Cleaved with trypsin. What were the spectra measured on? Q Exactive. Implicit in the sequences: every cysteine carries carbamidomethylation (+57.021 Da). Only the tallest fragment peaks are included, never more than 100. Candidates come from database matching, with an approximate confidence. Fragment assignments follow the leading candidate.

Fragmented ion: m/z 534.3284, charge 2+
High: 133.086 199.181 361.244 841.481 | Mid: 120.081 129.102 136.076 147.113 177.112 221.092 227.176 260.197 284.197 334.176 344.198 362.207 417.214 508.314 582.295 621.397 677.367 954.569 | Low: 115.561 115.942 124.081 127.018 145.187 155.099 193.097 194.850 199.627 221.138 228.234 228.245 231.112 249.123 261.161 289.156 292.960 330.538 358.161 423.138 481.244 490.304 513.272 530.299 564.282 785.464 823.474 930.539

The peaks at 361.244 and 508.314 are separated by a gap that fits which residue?
Here the gap is 147.070, a match for phenylalanine (F) with its residue mass of 147.068.

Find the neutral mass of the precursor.
1066.642 Da, where the mass equals 2 times (m/z − 1.00728).

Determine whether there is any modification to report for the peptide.
No, none to report.

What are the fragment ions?
147.11 is y1 +K; 260.20 is y2 +L; 361.24 is y3 +T; 508.31 is y4 +F; 621.40 is y5 +L; 841.48 is y7 +GY; 954.57 is y8 +I; 227.18 is b2 +II; 284.20 is b3 +G; 129.10 is y1-H2O; 490.30 is y4-H2O; 823.47 is y7-H2O; 199.18 is a2; 193.10 is int GY-CO; 221.09 is int GY; 231.11 is int FT-H2O; 249.12 is int FT; 261.16 is int LF; 334.18 is int IGY; 344.20 is int LFT-H2O; 362.21 is int LFT; 481.24 is int GYLF; 120.08 is Imm-F; 136.08 is Imm-Y

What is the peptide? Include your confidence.
IIGYLFTLK
Certainty: very strong

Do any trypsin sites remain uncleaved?
No missed cleavages.

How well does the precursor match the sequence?
-0.4 ppm, based on a calculated m/z of 534.3286.

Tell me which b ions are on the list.
b2 and b3.

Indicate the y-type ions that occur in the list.
y1, y2, y3, y4, y5, y7 and y8.